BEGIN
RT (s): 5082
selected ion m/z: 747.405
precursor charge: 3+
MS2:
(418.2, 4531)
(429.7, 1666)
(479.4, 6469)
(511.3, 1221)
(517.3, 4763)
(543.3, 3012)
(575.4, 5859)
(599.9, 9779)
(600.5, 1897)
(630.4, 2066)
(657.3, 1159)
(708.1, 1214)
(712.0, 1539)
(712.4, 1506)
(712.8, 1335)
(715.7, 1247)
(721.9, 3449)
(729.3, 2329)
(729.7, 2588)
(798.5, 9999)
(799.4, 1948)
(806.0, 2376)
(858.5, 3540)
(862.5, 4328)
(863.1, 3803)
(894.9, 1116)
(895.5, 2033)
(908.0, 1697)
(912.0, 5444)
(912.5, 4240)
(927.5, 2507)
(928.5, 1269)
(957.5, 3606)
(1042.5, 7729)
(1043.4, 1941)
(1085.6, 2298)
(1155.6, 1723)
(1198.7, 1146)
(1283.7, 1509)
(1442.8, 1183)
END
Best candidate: [+304.2071]-AAGAPWVQLDEPALVQDR, probability 99%
PTMs: a TMTpro tag on the N-terminus; Monoisotopic mass: 2239.1922 Da; Intensity explained: 77%; Precursor neutral mass: 2239.193 Da; Order not fixed by the main ion series: A1-A4, P5-W6, P12-A13, Q16-R18
Peaks accounted for: 798.5: y7, 599.9: b9^2, 1042.5: y9, 479.4: b7^2, 575.4: b4, 912.0: b15^2, 517.3: y4, 418.2: y3, 862.5: b14^2, 957.5: b7, 858.5: b6, 721.9: b11^2, 543.3: b8^2, 927.5: y8, 806.0: b13^2, 1085.6: b8, 630.4: y5, 799.4: y7 isotope, 1043.4: y9 isotope, 1155.6: y10, 429.7: b6^2, 1283.7: y11, 928.5: y8 isotope, 1442.8: b11, 657.3: b10^2, 1198.7: b9

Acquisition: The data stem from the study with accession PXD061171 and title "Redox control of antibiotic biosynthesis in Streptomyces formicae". Taxonomy: Streptomyces formicae. Sample details: material: whole-cell biomass; medium: SFM agar; time: 5 days growth. Cleaved with trypsin. How were the spectra acquired? On Orbitrap Eclipse, using CID. Low-resolution MS/MS; allow 0.5 m/z on fragment masses.